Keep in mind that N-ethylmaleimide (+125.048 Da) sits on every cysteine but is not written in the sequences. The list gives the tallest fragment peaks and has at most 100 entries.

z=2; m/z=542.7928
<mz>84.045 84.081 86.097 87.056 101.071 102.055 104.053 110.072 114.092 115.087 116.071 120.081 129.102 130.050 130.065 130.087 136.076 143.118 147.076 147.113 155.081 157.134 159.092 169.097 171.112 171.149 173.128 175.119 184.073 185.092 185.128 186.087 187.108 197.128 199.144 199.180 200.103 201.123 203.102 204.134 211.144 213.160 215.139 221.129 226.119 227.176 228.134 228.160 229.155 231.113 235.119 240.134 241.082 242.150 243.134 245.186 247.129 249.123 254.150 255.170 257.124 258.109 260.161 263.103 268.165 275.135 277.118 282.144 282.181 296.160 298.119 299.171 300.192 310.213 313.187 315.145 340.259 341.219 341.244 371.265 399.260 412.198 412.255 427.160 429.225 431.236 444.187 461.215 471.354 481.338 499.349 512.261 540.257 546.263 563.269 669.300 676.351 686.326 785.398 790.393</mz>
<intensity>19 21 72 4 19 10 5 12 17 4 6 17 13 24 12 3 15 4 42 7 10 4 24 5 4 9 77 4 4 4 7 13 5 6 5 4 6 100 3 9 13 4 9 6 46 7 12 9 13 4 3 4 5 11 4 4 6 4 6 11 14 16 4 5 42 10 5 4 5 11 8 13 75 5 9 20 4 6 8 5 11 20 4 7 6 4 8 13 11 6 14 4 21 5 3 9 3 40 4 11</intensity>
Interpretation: TVVVPQWQQ
Posterior probability: 99%
Mods: none; Calculated mass: 1083.5713 Da; Error: -0.2 ppm; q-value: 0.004; Cleavage: one end was not made by the enzyme; Order not fixed by the main ion series: T1-V2, P5-Q6
Explained peaks:
  84.05 immonium Q-NH3
  101.07 immonium Q
  130.05 y1-NH3
  147.08 y1
  159.09 immonium W
  173.13 a2
  201.12 b2
  257.12 y2-H2O
  258.11 y2-NH3
  275.14 y2
  282.18 b3-H2O
  300.19 b3
  371.27 a4
  399.26 b4
  412.20 internal PQW
  444.19 y3-NH3
  461.22 y3
  540.26 internal PQWQ
  669.30 y5-NH3
  686.33 y5
  785.40 y6

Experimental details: Species sampled: Caenorhabditis elegans. Experimental condition: material: whole worms; genotype: wild type; time: day 5 of adulthood; extract: diGly (K-ε-GG) peptide enrichment; treatment: vector RNAi (control). Digestion enzyme: trypsin. Acquired on Q Exactive HF with HCD.